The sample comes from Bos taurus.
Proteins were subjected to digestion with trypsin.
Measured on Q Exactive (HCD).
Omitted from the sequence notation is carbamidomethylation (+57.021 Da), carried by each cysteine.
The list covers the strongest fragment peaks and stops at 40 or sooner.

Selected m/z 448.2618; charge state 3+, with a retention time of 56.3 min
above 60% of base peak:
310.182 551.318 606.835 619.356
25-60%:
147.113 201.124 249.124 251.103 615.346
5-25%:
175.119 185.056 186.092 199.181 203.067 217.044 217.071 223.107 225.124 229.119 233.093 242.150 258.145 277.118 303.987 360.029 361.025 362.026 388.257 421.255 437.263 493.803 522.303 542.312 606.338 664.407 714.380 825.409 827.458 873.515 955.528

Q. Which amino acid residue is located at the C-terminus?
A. Lysine, written K.

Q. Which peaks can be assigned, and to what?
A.
147.113 → y1
388.257 → y3
873.515 → y7
437.263 → y7++
493.803 → y8++
551.318 → y9++
615.346 → y10++
242.150 → b2
955.528 → b8
258.145 → y2-NH3
542.312 → y9-H2O++
606.338 → y10-H2O++
606.835 → y10-NH3++
225.124 → b2-NH3
201.124 → int. DL-CO
229.119 → int. DL

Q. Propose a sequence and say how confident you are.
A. LQDLTLRDLQK
Certainty: 0.99

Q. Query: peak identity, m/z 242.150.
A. What appears at m/z 242.150 is b2, namely the first 2 residues (LQ), charge 1+.

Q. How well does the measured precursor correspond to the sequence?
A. Using the theoretical m/z of 448.2611, one obtains an error of +1.5 ppm.

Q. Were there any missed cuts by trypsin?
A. Missed cleavages: 1; C-terminal to R7.

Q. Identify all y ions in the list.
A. y1, y3, y7, y8, y9 and y10.